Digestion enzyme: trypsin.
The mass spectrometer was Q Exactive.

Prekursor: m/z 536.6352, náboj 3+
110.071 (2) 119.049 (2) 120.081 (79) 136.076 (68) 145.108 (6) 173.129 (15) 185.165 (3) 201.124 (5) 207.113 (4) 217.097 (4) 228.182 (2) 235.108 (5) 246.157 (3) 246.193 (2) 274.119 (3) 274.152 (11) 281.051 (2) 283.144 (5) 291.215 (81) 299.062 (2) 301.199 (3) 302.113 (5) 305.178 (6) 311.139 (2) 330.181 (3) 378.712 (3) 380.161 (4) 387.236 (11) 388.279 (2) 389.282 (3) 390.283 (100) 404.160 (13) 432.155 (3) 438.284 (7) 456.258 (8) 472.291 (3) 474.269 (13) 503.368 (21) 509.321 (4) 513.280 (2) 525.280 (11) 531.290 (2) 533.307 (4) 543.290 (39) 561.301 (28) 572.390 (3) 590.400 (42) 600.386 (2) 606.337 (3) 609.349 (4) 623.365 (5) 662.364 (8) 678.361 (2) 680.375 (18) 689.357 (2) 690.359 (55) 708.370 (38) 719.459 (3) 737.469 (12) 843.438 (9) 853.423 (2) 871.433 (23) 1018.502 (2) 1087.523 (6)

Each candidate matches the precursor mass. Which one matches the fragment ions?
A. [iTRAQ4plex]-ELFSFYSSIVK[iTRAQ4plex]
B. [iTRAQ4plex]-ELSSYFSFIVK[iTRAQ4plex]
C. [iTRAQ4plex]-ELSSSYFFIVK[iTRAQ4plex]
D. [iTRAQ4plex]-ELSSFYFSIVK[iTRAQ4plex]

Choice D, [iTRAQ4plex]-ELSSFYFSIVK[iTRAQ4plex]. Matched b and y ions by option: 7 for A, 9 for B, 7 for C and 12 for D.

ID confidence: confident
Peak identities:
m/z 390.283: y2
m/z 291.215: y1
m/z 120.081: imm. F
m/z 136.076: imm. Y
m/z 690.359: b5-H2O
m/z 590.400: y4
m/z 543.290: b4-H2O
m/z 708.370: b5
m/z 561.301: b4
m/z 871.433: b6
m/z 503.368: y3
m/z 680.375: a5
m/z 173.129: int LS-CO
m/z 474.269: b3
m/z 737.469: y5
m/z 274.152: b1
m/z 387.236: b2
m/z 843.438: a6
m/z 456.258: b3-H2O
m/z 1087.523: b8-H2O
m/z 145.108: intact tag
m/z 283.144: int FY-CO
m/z 235.108: int SF
m/z 201.124: int LS
m/z 217.097: int SF-H2O
m/z 207.113: int SF-CO
m/z 533.307: a4
m/z 719.459: y5-H2O
m/z 246.157: a1
m/z 572.390: y4-H2O
m/z 1018.502: b7
m/z 311.139: int FY
m/z 853.423: b6-H2O